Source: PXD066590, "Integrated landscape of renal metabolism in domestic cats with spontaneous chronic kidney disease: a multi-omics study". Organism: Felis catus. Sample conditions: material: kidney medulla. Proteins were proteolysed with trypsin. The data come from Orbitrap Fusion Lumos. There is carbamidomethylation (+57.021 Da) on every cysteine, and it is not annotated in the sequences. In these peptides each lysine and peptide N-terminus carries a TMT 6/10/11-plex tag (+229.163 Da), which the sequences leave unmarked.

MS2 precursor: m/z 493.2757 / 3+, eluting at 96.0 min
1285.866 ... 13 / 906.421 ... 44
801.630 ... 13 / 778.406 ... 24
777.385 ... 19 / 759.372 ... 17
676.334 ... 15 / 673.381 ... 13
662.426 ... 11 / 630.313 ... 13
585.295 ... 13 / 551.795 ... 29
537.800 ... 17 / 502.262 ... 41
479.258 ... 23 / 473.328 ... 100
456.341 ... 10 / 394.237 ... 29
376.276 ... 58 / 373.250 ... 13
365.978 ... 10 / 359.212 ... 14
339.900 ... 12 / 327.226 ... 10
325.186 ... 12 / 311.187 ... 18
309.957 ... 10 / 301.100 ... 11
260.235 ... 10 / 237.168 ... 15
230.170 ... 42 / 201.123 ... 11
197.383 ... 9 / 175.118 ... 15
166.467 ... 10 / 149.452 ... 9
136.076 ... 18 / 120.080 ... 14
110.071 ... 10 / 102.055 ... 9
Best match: EMWTEVPK
Estimated confidence: 99%
Modified residues: only the fixed ones | Theoretical neutral mass: 1476.8052 Da | Precursor mass error: +0.0 ppm | Explained intensity: 46% | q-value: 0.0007 | Protein: Small nuclear ribonucleoprotein Sm D2 (SNRPD2, A0ABI8AJU5) | Organism: Felis catus | Order not shown by the fragments: M2-W3
Fragment assignments: Imm-E 102.055; cleaved tag 230.170; y2++ 237.168; b1 359.212; y1 376.276; y2 473.328; y7-NH3++ 551.795; b3 676.334; b4-H2O 759.372; b4 777.385; b5 906.421